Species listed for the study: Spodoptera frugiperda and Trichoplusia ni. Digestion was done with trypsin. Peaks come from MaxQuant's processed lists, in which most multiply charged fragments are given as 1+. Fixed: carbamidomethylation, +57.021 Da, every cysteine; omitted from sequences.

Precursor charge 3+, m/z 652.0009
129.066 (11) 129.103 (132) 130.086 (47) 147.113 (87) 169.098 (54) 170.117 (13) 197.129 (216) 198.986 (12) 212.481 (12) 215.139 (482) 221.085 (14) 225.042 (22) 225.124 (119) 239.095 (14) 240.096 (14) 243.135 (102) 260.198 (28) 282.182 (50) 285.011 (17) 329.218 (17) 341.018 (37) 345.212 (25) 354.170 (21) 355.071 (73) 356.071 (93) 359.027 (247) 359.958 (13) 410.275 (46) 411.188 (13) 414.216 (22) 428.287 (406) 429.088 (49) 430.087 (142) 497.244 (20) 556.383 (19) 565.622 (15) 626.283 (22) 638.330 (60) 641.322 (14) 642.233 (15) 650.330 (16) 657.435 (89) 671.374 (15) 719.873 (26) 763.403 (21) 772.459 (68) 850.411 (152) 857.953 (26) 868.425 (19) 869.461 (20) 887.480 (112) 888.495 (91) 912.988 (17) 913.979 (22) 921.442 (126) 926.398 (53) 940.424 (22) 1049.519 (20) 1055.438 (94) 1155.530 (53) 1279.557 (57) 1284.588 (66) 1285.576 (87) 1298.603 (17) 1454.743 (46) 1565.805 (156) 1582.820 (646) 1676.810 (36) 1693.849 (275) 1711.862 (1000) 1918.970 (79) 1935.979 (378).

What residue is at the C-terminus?
Lysine [K].

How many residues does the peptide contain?
18 residues.

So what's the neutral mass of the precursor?
Subtract 1.00728 from the m/z and multiply the result by 3: 1952.981 Da.

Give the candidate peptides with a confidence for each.
  ELEGARPDAQDDTKPALK (99%)

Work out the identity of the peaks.
129.066  internal GA
129.103  y1-18
130.086  y1-17
147.113  y1
169.098  internal PA
215.139  a2
225.124  b2-18
243.135  b2
260.198  y2
282.182  internal PAL
329.218  y6(2+)
354.170  b3-18
410.275  y4-18
411.188  b4-18
428.287  y4
556.383  y5
638.330  b6-18
641.322  y12-17(2+)
642.233  internal PDAQDD
657.435  y6
763.403  y14(2+)
772.459  y7
850.411  b8-18
868.425  b8
887.480  y8
912.988  y17(2+)
921.442  b9-18
1279.557  b12-18
1565.805  y15-17
1582.820  y15
1693.849  y16-18
1711.862  y16

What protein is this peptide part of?
E3 ubiquitin protein ligase (LOC113491748, A0A7E5V8V6, Trichoplusia ni), residues 492 to 509.

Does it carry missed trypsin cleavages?
No missed cleavages.

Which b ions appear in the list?
b2 and b8.

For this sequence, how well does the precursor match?
Taking 652.0007 as the calculated m/z, the error equals +0.3 ppm.